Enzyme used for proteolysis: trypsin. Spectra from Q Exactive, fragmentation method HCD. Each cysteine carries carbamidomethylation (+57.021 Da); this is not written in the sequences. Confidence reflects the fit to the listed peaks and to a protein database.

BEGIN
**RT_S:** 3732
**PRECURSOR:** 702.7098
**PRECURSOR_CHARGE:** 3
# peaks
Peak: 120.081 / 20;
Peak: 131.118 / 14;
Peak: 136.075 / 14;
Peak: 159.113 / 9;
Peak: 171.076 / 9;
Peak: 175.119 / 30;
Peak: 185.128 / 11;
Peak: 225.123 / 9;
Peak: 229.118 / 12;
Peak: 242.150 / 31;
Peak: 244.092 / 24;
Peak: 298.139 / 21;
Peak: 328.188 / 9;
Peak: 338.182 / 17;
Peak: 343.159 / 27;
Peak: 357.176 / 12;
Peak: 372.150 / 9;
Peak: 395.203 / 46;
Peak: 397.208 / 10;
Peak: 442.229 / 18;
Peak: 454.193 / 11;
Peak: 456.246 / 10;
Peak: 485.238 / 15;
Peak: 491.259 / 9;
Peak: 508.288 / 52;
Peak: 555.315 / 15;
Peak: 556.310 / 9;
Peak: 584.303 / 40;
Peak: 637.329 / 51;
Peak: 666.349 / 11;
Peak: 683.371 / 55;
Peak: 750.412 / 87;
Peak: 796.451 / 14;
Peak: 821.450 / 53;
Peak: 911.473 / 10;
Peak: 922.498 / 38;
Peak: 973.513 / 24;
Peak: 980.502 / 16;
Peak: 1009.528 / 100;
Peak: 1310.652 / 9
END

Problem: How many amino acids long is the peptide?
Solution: 19 residues long.

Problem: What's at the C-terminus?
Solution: It is arginine (R).

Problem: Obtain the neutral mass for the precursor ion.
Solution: 2105.108 Da. Working: subtract the proton mass 1.00728 from the m/z, then multiply by 3.

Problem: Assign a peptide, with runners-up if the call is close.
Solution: LQDQVVIDSVSTALELGYR 99%

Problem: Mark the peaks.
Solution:
y9 1009.528
y6 750.412
b6 683.371
y7 821.450
y4 508.288
y5 637.329
y3 395.203
b5 584.303
y8 922.498
b2 242.150
y1 175.119
int DQV 343.159
int QD 244.092
int DQVV 442.229
y2 338.182
b9-H2O 980.502
b4 485.238
Imm-Y 136.075
b7 796.451
int ID 229.118
b3 357.176
b6-NH3 666.349
int AL 185.128
a5 556.310
y4-NH3 491.259
int VID 328.188
int QDQ 372.150
b2-NH3 225.123
y12 1310.652

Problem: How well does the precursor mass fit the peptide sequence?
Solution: The calculated m/z comes out at 702.7074, for an error of +3.4 ppm.

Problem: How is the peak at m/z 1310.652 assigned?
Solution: The peak at m/z 1310.652 belongs to y12, i.e. the last 12 residues (DSVSTALELGYR), charge 1+.

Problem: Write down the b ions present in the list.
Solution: b2, b3, b4, b5, b6 and b7.

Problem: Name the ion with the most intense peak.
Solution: m/z 1009.528 is labelled y9, which refers to the last 9 residues (STALELGYR), charge 1+.